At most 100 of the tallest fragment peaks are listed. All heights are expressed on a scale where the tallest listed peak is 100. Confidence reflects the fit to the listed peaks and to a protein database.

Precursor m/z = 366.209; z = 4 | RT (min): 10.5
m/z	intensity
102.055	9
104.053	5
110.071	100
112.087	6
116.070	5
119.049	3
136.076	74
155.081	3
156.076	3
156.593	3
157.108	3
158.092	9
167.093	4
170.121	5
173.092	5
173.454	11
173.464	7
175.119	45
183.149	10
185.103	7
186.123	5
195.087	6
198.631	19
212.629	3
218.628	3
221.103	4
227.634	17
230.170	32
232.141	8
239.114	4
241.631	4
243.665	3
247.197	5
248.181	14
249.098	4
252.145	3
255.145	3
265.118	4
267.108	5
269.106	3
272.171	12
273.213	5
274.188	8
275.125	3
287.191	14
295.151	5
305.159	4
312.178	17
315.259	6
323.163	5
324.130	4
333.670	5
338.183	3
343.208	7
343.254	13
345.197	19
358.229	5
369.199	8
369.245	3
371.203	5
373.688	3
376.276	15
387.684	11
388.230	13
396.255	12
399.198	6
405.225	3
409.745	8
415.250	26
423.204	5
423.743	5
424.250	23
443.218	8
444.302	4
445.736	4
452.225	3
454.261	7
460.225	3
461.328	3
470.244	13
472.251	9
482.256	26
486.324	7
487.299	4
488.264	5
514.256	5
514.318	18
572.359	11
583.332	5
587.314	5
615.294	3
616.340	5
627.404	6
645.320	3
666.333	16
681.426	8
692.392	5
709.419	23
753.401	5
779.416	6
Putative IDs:
* [TMT6plex]-LTQHHEVNVR, 0.99
Modifications: a TMT 6/10/11-plex tag on the N-terminus; Monoisotopic mass: 1460.8051 Da; Explained intensity: 34%; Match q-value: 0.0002; From protein: Histone H1t (H1-6, P22492); Organism: Homo sapiens; Measured neutral mass: 1460.807 Da; Order taken from the database: none
Fragment ions:
102.055  imm E
110.071  imm H
112.087  imm R-17
157.108  y1-18
158.092  y1-17
175.119  y1
230.170  intact tag
274.188  y2
315.259  a1
343.254  b1
371.203  y3-17
388.230  y3
423.743  b5(2+)
444.302  b2
445.736  y7(2+)
487.299  y4
488.264  b6(2+)
572.359  b3
616.340  y5
681.426  a4
692.392  b4-17
709.419  b4
753.401  y6

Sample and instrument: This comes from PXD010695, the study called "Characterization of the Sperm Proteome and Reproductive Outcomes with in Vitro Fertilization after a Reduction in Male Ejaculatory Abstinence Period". Organism of origin: Homo sapiens. Conditions of this sample: material: sperm from semen; clinical group: normal. Cleavage enzyme: trypsin. These are HCD spectra acquired on Orbitrap Fusion.